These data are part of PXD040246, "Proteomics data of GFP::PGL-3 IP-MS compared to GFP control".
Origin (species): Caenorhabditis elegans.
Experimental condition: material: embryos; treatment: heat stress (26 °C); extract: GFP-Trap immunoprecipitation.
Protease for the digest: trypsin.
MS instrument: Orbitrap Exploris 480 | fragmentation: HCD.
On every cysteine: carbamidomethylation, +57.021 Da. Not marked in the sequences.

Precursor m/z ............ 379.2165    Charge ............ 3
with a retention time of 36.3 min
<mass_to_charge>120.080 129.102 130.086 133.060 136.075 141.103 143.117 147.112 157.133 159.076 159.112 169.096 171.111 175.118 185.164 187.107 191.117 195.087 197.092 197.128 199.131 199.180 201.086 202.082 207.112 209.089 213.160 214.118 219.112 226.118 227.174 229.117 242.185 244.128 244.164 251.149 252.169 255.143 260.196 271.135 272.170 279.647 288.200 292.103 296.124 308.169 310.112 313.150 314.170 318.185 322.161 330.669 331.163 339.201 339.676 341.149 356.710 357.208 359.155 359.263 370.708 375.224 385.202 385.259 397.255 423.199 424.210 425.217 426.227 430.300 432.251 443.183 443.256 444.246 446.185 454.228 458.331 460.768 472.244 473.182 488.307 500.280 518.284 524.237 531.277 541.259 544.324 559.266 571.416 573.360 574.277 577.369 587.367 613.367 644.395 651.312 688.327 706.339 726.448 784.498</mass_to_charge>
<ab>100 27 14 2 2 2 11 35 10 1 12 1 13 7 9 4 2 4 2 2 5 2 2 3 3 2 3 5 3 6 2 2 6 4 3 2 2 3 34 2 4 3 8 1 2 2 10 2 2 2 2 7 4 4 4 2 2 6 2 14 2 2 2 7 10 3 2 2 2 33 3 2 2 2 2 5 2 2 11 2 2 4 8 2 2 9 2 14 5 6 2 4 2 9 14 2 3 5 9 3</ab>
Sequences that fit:
#1 DKLDSFAVIK, probability 99%
Modifications: none
Formula: C52H86N12O16
Monoisotopic mass: 1134.6285 Da
Precursor mass error: -0.7 ppm
Matched intensity: 60%
Protein: Large ribosomal subunit protein uL23B (rpl-23A.2, Q20647)
Residues: 59-68
Precursor neutral mass: 1134.628 Da
Assigned peaks: immonium F = 120.08, y1 = 147.11, y2 = 260.20, y4 = 430.30, y1-H2O = 129.10, y3 = 359.26, b5 = 559.27, y1-NH3 = 130.09, internal AV = 171.11, internal AV-CO = 143.12, b4 = 472.24, b5-H2O = 541.26, internal VI-CO = 185.16, b2-H2O = 226.12, b3 = 357.21, y2-H2O = 242.19, b4-H2O = 454.23, b6 = 706.34, b3-H2O = 339.20, y5 = 577.37, b2 = 244.13, b6-H2O = 688.33, internal FA = 219.11, internal VI = 213.16, a5 = 531.28, a4 = 444.25, b5-H2O 2+ = 271.14, internal LD = 229.12, internal FA-CO = 191.12